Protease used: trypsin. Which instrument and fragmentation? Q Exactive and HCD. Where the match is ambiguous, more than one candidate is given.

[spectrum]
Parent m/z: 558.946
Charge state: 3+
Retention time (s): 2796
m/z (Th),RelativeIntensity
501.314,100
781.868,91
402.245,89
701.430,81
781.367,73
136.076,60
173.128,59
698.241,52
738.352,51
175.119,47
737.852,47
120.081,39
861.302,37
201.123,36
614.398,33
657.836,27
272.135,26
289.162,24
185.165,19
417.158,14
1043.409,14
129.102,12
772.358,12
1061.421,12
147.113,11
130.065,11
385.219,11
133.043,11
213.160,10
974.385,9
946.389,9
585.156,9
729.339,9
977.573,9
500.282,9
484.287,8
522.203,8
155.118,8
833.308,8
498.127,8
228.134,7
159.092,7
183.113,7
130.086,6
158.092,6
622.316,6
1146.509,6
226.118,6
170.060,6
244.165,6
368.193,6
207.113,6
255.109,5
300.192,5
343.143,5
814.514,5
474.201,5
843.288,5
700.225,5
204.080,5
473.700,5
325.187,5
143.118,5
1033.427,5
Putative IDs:
1) LSC[+57.0215]AEDYLSLVLNR + a sodium ion in place of a proton (+21.982 Da) (site open) (confidence 0.90)
Neutral mass: 1673.816 Da
Assigned peaks: 175.119 y1 +R; 289.162 y2 +N; 402.245 y3 +L; 501.314 y4 +V; 614.398 y5 +L; 701.430 y6 +S; 814.514 y7 +L; 977.573 y8 +Y; 622.316 y10(2+) +E[+21.9819]D; 657.836 y11(2+) +A; 737.852 y12(2+) +C[+57.0215]; 781.367 y13(2+) +S; 201.123 b2 +LS; 698.241 b6; 861.302 b7 +Y; 974.385 b8 +L; 1061.421 b9 +S; 158.092 y1-NH3; 272.135 y2-NH3; 385.219 y3-NH3; 484.287 y4-NH3; 729.339 y12-NH3(2+); 772.358 y13-H2O(2+); 183.113 b2-H2O; 343.143 b3-H2O; 843.288 b7-H2O; 1043.409 b9-H2O; 173.128 a2; 833.308 a7; 946.389 a8; 1033.427 a9; 185.165 internal LV-CO; 213.160 internal LV; 228.134 internal LN; 300.192 internal SLV; 498.127 internal C[+57.0215]AE[+21.9819]D; 133.043 imm. C(cam); 136.076 imm. Y; 738.352 y12(2+) iso1; 781.868 y13(2+) iso1